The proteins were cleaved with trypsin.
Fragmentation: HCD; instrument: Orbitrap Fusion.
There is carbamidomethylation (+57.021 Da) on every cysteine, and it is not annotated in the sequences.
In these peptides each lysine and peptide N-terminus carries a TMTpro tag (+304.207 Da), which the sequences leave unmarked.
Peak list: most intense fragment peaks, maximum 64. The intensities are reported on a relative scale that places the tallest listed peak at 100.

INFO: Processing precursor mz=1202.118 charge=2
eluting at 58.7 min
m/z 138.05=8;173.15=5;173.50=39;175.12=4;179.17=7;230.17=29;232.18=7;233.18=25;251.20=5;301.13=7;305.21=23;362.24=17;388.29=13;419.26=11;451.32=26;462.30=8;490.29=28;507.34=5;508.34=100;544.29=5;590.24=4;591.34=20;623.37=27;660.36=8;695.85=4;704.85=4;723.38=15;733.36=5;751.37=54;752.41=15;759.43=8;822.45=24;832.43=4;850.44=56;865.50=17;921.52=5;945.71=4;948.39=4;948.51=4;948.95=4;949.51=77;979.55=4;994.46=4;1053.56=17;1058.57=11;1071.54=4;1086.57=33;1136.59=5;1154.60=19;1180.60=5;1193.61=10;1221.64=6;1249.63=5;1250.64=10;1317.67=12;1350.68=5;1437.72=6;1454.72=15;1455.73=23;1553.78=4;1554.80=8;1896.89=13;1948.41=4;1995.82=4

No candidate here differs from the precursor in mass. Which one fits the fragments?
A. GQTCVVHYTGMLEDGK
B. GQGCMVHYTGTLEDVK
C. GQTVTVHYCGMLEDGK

A (GQTCVVHYTGMLEDGK).

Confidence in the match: secure, 99%
Peak assignments: 451.32 y1; 508.34 y2; 623.37 y3; 752.41 y4; 865.50 y5; 1053.56 y7; 1154.60 y8; 1317.67 y9; 1454.72 y10; 1553.78 y11; 362.24 b1; 490.29 b2; 591.34 b3; 751.37 b4; 850.44 b5; 949.51 b6; 1086.57 b7; 1249.63 b8; 1350.68 b9; 1136.59 y8-H2O; 733.36 b4-H2O; 832.43 b5-H2O; 462.30 a2; 723.38 a4; 822.45 a5; 921.52 a6; 1058.57 a7; 1221.64 a8; 1193.61 p-NH3²⁺; 301.13 internal HY; 305.21 intact tag; 1455.73 y10 iso1